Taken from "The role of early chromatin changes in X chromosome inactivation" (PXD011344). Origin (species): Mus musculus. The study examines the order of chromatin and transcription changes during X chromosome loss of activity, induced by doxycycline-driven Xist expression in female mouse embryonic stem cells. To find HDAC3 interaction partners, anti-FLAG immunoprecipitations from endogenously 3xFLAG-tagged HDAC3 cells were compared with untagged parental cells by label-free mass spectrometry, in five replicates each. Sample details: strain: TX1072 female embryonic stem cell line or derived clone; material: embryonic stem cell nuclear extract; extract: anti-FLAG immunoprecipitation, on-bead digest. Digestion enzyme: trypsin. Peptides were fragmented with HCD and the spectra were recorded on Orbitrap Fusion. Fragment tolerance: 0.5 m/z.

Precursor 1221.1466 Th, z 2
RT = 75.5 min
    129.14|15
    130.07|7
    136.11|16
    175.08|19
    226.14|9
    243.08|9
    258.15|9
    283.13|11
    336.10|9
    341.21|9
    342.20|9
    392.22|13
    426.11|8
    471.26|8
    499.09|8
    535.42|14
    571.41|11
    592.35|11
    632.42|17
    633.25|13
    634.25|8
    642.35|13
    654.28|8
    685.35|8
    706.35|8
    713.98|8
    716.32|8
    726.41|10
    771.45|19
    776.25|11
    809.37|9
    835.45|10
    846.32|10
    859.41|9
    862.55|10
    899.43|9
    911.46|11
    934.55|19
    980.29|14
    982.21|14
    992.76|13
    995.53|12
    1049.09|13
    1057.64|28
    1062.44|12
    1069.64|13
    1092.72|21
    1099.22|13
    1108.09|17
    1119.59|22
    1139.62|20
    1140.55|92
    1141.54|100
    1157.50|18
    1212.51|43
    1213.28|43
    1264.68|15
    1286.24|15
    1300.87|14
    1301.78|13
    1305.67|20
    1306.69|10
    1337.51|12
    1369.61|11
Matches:
1. KEAELAEKNQALQELISELER (very high)
PTMs: none | Elemental formula: C104H177N29O38 | Calculated monoisotopic mass: 2440.2809 Da | Cleavages seen: 9 of 20 | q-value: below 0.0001 | Protein: E3 ubiquitin-protein ligase TRIM21 (Trim21, Q62191) | Location: 218-238 | Taxon: Mus musculus | Observed mass: 2440.279 Da | Stretches of unproven order: K1-E2, A3-E4, N9-Q10, A11-E14, L15-E20
Labelled peaks:
    129.14|15 n/a
    130.07|7 n/a
    136.11|16 n/a
    175.08|19 y1
    226.14|9 n/a
    243.08|9 n/a
    258.15|9 b2
    283.13|11 n/a
    336.10|9 n/a
    341.21|9 n/a
    342.20|9 n/a
    392.22|13 n/a
    426.11|8 n/a
    471.26|8 n/a
    499.09|8 n/a
    535.42|14 n/a
    571.41|11 b5
    592.35|11 n/a
    632.42|17 n/a
    633.25|13 n/a
    634.25|8 n/a
    642.35|13 b6
    654.28|8 n/a
    685.35|8 n/a
    706.35|8 n/a
    713.98|8 n/a
    716.32|8 n/a
    726.41|10 n/a
    771.45|19 b7
    776.25|11 n/a
    809.37|9 n/a
    835.45|10 n/a
    846.32|10 n/a
    859.41|9 y7
    862.55|10 n/a
    899.43|9 b8
    911.46|11 n/a
    934.55|19 n/a
    980.29|14 n/a
    982.21|14 n/a
    992.76|13 y17++
    995.53|12 b9-H2O
    1049.09|13 n/a
    1057.64|28 n/a
    1062.44|12 n/a
    1069.64|13 n/a
    1092.72|21 y19++
    1099.22|13 n/a
    1108.09|17 n/a
    1119.59|22 n/a
    1139.62|20 n/a
    1140.55|92 n/a
    1141.54|100 b10
    1157.50|18 n/a
    1212.51|43 n/a
    1213.28|43 n/a
    1264.68|15 n/a
    1286.24|15 n/a
    1300.87|14 y11
    1301.78|13 y11 13C
    1305.67|20 n/a
    1306.69|10 n/a
    1337.51|12 n/a
    1369.61|11 n/a